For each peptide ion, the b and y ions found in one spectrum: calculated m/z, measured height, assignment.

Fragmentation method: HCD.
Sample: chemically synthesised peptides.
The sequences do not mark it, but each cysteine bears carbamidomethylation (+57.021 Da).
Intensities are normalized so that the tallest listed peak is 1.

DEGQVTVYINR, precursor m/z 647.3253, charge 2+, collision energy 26
peak 175.119 0.07 (y1)
peak 245.077 0.36 (b2)
peak 289.162 0.11 (y2)
peak 302.098 0.08 (b3)
peak 402.246 0.11 (y3)
peak 430.157 0.33 (b4)
peak 529.225 0.13 (b5)
peak 565.309 0.41 (y4)
peak 630.273 0.04 (b6)
peak 664.378 0.22 (y5)
peak 729.341 0.03 (b7)
peak 765.425 1.00 (y6)
peak 864.494 0.65 (y7)
peak 992.552 0.03 (y8)
peak 1049.574 0.25 (y9)

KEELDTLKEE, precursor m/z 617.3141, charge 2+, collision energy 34
peak 148.060 0.25 (y1)
peak 258.145 0.32 (b2)
peak 277.103 0.25 (y2)
peak 387.187 0.25 (b3)
peak 405.198 0.93 (y3)
peak 500.271 0.18 (b4)
peak 518.282 0.18 (y4)
peak 543.787 0.50 (b9^2)
peak 615.298 0.39 (b5)
peak 619.330 0.21 (y5)
peak 716.346 0.39 (b6)
peak 734.357 0.18 (y6)
peak 829.430 1.00 (b7)
peak 847.441 0.18 (y7)
peak 957.525 0.25 (b8)
peak 976.483 0.25 (y8)
peak 1105.526 0.21 (y9)

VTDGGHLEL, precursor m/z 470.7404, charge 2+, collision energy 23
peak 132.102 0.07 (y1)
peak 201.123 0.56 (b2)
peak 261.145 0.01 (y2)
peak 316.150 0.02 (b3)
peak 405.193 0.09 (b8^2)
peak 421.206 0.12 (y8^2)
peak 511.287 0.01 (y4)
peak 567.252 0.02 (b6)
peak 568.309 0.02 (y5)
peak 625.330 0.17 (y6)
peak 680.336 0.03 (b7)
peak 740.357 1.00 (y7)
peak 809.379 0.08 (b8)
peak 841.405 0.57 (y8)

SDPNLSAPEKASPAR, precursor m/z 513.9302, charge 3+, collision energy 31
peak 175.119 0.06 (y1)
peak 203.066 0.26 (b2)
peak 315.190 0.06 (y6^2)
peak 343.209 0.13 (y3)
peak 428.238 0.51 (y8^2)
peak 430.241 0.23 (y4)
peak 463.756 0.23 (y9^2)
peak 501.278 0.40 (y5)
peak 507.272 0.53 (y10^2)
peak 527.246 0.02 (b5)
peak 563.814 0.66 (y11^2)
peak 620.836 0.74 (y12^2)
peak 629.373 0.15 (y6)
peak 669.362 1.00 (y13^2)
peak 758.416 0.04 (y7)
peak 855.468 0.43 (y8)
peak 926.505 0.13 (y9)
peak 1013.537 0.19 (y10)
peak 1126.621 0.04 (y11)